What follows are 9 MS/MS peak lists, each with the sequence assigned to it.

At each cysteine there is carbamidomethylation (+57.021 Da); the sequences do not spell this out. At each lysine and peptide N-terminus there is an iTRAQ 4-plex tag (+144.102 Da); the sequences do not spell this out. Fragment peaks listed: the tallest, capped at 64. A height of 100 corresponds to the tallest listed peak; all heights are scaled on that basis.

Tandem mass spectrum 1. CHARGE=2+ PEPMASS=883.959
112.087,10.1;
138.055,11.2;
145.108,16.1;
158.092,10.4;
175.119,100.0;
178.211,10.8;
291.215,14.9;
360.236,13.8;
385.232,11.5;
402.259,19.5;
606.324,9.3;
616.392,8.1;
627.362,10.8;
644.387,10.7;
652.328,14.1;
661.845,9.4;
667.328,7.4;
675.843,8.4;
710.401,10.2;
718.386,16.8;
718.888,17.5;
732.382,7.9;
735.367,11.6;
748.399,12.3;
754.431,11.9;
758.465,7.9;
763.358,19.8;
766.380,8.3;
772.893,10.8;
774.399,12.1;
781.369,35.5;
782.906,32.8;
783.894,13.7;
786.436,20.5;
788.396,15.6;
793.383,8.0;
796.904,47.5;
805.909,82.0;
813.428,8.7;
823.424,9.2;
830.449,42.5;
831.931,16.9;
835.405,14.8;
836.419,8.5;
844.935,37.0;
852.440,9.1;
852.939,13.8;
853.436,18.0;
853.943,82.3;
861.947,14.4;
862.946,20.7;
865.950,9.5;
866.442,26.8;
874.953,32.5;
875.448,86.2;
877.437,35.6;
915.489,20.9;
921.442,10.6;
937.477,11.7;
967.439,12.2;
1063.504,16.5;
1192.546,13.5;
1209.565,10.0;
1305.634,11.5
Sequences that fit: {"TRLEADEVAAQLER + a sodium ion in place of a proton (+21.982 Da) (site open)": 0.90}
Peak assignments: 112.09 is R-NH3 immonium | 145.11 is intact tag | 158.09 is y1-NH3 | 175.12 is y1 | 385.23 is b2-NH3 | 402.26 is b2 | 616.39 is a4 | 627.36 is b4-NH3 | 644.39 is b4 | 667.33 is b11-NH3++ | 675.84 is b11++ | 732.38 is b12++ | 788.40 is b13-NH3++ | 796.90 is b13++ | 813.43 is b6-NH3 | 830.45 is b6 | 874.95 is parent-H2O++ | 875.45 is parent-NH3++ | 937.48 is y8 | 1063.50 is b8-NH3

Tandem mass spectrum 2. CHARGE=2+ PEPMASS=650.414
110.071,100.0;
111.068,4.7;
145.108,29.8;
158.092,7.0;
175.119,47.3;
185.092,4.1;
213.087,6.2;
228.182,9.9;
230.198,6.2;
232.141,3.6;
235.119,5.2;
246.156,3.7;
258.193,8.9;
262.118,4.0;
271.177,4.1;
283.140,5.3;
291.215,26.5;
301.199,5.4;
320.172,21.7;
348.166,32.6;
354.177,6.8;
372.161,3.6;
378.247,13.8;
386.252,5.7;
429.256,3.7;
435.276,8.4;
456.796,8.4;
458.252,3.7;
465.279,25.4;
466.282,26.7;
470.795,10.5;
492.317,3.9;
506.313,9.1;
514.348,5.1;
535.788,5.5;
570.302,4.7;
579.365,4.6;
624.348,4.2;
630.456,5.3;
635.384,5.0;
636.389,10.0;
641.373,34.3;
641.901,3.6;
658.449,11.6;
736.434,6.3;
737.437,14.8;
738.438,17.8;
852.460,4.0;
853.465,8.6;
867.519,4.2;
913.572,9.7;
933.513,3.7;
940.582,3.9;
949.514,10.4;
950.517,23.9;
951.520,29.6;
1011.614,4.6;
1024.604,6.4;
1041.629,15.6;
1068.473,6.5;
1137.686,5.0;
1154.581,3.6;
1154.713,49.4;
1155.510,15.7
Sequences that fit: {"LQKPNAAIR at M+1": 0.99}
Peak assignments: 145.11 is intact tag | 158.09 is y1-NH3 | 175.12 is y1 | 230.20 is a1 | 258.19 is b1 | 271.18 is y2-NH3 | 283.14 is internal PNA | 354.18 is internal PNAA | 386.25 is b2 | 435.28 is b5++ | 470.80 is b6++ | 506.31 is b7++ | 624.35 is y6-NH3 | 630.46 is a3 | 641.37 is y6 | 658.45 is b3 | 913.57 is y7 | 940.58 is b6 | 1011.61 is b7 | 1024.60 is y8-NH3 | 1041.63 is y8

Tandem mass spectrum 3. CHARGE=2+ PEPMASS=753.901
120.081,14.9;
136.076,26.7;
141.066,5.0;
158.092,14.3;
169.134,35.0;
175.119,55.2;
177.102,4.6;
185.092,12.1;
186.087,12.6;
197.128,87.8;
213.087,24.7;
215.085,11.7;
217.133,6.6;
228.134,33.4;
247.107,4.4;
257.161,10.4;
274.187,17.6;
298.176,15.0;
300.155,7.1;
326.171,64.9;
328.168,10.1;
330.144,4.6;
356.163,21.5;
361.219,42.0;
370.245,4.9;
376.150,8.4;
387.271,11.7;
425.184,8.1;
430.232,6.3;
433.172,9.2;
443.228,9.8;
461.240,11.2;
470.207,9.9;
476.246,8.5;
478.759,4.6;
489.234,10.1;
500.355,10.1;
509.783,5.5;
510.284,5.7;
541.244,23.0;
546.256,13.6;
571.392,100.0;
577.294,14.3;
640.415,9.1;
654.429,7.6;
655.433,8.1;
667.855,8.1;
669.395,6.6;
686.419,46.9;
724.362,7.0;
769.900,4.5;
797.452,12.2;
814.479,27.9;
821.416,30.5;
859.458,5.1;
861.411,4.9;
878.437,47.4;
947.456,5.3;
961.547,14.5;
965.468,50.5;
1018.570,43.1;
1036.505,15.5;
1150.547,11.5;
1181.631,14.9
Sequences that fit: {"VINASGPFTDSVR": 0.99}
Peak assignments: 120.08 is F immonium | 158.09 is y1-NH3 | 175.12 is y1 | 257.16 is y2-NH3 | 274.19 is y2 | 361.22 is y3 | 476.25 is y4 | 577.29 is y5 | 724.36 is y6 | 821.42 is y7 | 861.41 is y8-NH3 | 878.44 is y8 | 947.46 is y9-H2O | 965.47 is y9 | 1036.51 is y10 | 1150.55 is y11

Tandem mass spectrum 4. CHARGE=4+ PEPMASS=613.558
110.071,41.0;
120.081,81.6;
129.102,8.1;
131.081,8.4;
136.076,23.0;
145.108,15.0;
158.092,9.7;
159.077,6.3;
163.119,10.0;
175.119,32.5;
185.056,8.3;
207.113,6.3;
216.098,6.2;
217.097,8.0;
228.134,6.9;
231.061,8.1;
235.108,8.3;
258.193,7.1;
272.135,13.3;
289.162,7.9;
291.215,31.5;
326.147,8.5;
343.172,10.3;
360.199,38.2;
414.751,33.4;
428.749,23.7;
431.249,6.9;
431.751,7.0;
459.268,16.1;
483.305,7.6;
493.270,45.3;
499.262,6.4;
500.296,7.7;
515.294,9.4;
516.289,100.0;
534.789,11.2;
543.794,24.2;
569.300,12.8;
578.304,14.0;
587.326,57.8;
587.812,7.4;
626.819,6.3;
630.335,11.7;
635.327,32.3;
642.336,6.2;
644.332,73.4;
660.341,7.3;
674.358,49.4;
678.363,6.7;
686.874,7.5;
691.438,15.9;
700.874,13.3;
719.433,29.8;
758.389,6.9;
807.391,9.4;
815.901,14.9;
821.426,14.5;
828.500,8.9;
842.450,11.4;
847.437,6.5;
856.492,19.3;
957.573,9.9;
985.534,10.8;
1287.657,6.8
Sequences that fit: {"RLTGFHETSNIN(deam)DFSAGVANR": 0.98}
Peak assignments: 110.07 is H immonium | 120.08 is F immonium | 131.08 is internal TG-CO | 145.11 is intact tag | 158.09 is y1-NH3 | 159.08 is internal TG | 175.12 is y1 | 207.11 is internal FS-CO | 216.10 is internal SAG | 217.10 is internal FS-H2O | 228.13 is internal NI | 231.06 is internal N(deam)D | 235.11 is internal FS | 272.14 is y2-NH3 | 289.16 is y2 | 343.17 is y3-NH3 | 360.20 is y3 | 428.75 is b6++ | 459.27 is y4 | 493.27 is b7++ | 499.26 is y5-NH3 | 516.29 is y5 | 534.79 is b8-H2O++ | 543.79 is b8++ | 578.30 is b9-H2O++ | 587.33 is y6 | 635.33 is b10-H2O++ | 644.33 is b10++ | 674.36 is y7 | 691.44 is a5 | 700.87 is b11++ | 719.43 is b5 | 758.39 is b12++ | 807.39 is b13-NH3++ | 815.90 is b13++ | 821.43 is y8 | 828.50 is a6 | 856.49 is b6 | 985.53 is b7 | 1287.66 is b10

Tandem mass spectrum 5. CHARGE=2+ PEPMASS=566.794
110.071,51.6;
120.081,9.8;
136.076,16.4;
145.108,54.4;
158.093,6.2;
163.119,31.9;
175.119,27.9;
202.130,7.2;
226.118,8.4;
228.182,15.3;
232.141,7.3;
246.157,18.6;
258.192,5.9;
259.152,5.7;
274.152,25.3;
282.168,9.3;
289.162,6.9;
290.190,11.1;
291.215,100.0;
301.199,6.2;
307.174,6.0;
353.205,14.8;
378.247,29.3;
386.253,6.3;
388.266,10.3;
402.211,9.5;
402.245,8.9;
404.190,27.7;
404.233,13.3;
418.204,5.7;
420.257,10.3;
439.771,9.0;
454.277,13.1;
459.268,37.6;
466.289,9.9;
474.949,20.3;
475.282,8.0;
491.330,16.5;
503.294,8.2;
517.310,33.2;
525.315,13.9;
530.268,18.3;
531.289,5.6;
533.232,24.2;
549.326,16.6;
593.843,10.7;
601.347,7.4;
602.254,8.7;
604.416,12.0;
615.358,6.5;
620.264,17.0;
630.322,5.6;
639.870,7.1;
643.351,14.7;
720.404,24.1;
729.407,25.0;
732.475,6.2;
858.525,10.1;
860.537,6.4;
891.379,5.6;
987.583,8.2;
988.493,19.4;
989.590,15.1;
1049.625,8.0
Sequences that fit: {"GSN(deam)GAFYK": 0.85}
Peak assignments: 120.08 is F immonium | 136.08 is Y immonium | 145.11 is intact tag | 202.13 is b1 | 289.16 is b2 | 291.22 is y1 | 404.19 is b3 | 454.28 is y2 | 601.35 is y3 | 729.41 is y5
Looks chimeric with: GAEQLAEGGR [z=2] - 175.12 is y1 | 232.14 is y2 | 402.21 is b3 | 418.20 is y4 | 530.27 is b4 | 643.35 is b5

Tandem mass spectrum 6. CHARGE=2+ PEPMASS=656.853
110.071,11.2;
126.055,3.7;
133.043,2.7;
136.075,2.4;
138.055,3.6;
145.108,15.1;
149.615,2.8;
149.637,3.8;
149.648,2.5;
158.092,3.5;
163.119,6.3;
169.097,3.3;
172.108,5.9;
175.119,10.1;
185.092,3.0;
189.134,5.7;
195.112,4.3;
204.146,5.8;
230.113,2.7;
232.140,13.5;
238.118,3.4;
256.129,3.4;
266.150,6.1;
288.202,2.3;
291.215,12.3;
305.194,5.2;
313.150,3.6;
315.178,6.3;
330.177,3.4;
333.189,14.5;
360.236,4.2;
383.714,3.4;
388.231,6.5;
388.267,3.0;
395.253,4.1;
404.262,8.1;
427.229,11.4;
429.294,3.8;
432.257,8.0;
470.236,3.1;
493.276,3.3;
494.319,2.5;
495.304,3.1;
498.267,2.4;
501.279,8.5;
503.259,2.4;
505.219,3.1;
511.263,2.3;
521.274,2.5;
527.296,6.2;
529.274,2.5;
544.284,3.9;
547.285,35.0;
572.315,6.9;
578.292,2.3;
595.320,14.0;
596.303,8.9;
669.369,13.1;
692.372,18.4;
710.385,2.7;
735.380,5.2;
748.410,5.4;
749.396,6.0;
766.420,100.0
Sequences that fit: {"STVDPPAPSAGR(me)": 0.85}
Peak assignments: 145.11 is intact tag | 169.10 is internal PA | 172.11 is y1-NH3 | 185.09 is internal PS | 189.13 is y1 | 195.11 is internal PP | 204.15 is a1 | 232.14 is b1 | 238.12 is internal APS-H2O | 256.13 is internal APS | 266.15 is internal PPA | 305.19 is a2 | 313.15 is internal PSAG | 315.18 is b2-H2O | 333.19 is b2 | 383.71 is y8++ | 404.26 is a3 | 432.26 is b3 | 501.28 is y5 | 521.27 is internal PPAPSA | 529.27 is b4-H2O | 547.29 is b4 | 572.32 is y6 | 669.37 is y7 | 748.41 is y8-H2O | 749.40 is y8-NH3 | 766.42 is y8

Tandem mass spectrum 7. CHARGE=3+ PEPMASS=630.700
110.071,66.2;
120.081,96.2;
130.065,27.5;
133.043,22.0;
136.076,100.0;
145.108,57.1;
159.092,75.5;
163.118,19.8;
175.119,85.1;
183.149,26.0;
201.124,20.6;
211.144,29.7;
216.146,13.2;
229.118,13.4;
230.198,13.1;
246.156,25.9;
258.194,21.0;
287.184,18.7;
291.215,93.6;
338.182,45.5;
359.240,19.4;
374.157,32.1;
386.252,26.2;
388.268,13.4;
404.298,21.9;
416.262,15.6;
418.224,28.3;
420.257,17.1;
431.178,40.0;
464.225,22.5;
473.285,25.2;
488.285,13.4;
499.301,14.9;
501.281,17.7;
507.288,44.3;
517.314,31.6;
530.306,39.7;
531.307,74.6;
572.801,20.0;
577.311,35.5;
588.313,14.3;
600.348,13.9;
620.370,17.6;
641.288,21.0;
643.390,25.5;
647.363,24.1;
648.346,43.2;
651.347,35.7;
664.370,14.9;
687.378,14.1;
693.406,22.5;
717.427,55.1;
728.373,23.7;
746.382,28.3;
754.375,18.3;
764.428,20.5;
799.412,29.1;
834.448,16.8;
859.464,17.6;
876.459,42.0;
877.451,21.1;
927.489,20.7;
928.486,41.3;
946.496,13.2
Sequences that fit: {"SDQLTGLSLLPLSEK at M+1": 0.99}
Peak assignments: 145.11 is intact tag | 291.22 is y1 | 420.26 is y2 | 507.29 is y3 | 588.31 is b4 | 620.37 is y4 | 717.43 is y5 | 728.37 is b6-H2O | 746.38 is b6 | 859.46 is b7 | 928.49 is b8-H2O | 946.50 is b8

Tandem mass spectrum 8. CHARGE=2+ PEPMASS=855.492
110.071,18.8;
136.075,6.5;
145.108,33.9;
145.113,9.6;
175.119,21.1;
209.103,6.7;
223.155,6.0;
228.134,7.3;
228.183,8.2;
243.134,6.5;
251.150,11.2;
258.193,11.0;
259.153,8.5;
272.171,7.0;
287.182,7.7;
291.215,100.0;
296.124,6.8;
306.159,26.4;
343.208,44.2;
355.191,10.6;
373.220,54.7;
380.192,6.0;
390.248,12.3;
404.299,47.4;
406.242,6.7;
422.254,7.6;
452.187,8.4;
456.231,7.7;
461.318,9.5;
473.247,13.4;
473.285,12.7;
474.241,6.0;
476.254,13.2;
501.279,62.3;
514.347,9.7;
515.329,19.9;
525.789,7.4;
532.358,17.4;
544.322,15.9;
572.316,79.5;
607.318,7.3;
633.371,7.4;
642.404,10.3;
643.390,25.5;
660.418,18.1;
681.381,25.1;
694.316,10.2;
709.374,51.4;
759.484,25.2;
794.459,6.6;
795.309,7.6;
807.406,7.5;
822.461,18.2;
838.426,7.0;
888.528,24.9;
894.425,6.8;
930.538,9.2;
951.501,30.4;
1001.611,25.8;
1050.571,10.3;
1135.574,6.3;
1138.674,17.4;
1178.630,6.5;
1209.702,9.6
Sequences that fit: {"LN(deam)QAHLEVQQLK": 0.99}
Peak assignments: 110.07 is H immonium | 145.11 is intact tag | 209.10 is internal AH | 223.16 is internal HL-CO | 228.13 is internal VQ | 243.13 is internal LE | 251.15 is internal HL | 258.19 is b1 | 291.22 is y1 | 373.22 is b2 | 380.19 is internal HLE | 404.30 is y2 | 452.19 is internal N(deam)QAH | 473.29 is a3 | 476.25 is b7++ | 501.28 is b3 | 514.35 is y3-H2O | 515.33 is y3-NH3 | 525.79 is b8++ | 532.36 is y3 | 544.32 is a4 | 572.32 is b4 | 642.40 is y4-H2O | 643.39 is y4-NH3 | 660.42 is y4 | 681.38 is a5 | 709.37 is b5 | 759.48 is y5 | 794.46 is a6 | 822.46 is b6 | 888.53 is y6 | 951.50 is b7 | 1001.61 is y7 | 1050.57 is b8 | 1138.67 is y8 | 1178.63 is b9 | 1209.70 is y9

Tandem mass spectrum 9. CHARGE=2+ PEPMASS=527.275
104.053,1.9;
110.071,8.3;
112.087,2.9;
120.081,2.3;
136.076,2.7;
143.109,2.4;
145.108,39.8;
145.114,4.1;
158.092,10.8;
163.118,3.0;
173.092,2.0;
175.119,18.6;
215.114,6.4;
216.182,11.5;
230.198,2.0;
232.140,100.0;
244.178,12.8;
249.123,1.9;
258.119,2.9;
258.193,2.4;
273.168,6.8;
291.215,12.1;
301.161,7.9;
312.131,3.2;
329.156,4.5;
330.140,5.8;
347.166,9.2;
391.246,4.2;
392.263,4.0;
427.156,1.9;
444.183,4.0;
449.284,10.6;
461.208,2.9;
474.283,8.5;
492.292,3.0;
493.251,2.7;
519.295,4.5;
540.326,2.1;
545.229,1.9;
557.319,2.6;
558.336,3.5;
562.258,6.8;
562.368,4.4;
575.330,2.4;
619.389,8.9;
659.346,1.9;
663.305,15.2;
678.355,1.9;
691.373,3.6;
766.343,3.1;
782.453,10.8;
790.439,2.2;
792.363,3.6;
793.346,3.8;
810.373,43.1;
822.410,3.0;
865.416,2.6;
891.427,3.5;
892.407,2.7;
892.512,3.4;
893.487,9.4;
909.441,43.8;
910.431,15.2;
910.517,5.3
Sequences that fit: {"VFTTNN(deam)GR": 0.99}
Peak assignments: 112.09 is R-NH3 immonium | 120.08 is F immonium | 145.11 is intact tag | 158.09 is y1-NH3 | 175.12 is y1 | 215.11 is y2-NH3 | 216.18 is a1 | 232.14 is y2 | 244.18 is b1 | 249.12 is internal FT | 329.16 is y3-H2O | 330.14 is y3-NH3 | 347.17 is y3 | 391.25 is b2 | 444.18 is y4-NH3 | 461.21 is y4 | 474.28 is b3-H2O | 492.29 is b3 | 545.23 is y5-NH3 | 562.26 is y5 | 575.33 is b4-H2O | 663.31 is y6 | 792.36 is y7-H2O | 793.35 is y7-NH3 | 810.37 is y7 | 822.41 is b6

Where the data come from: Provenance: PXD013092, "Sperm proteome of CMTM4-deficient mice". Sampled organism(s): Mus musculus. Sample conditions: material: sperm; itraq mix: Cmtm4 knockout and wild type. Proteolytic enzyme: trypsin. The mass spectrometer used for acquisition was Q Exactive.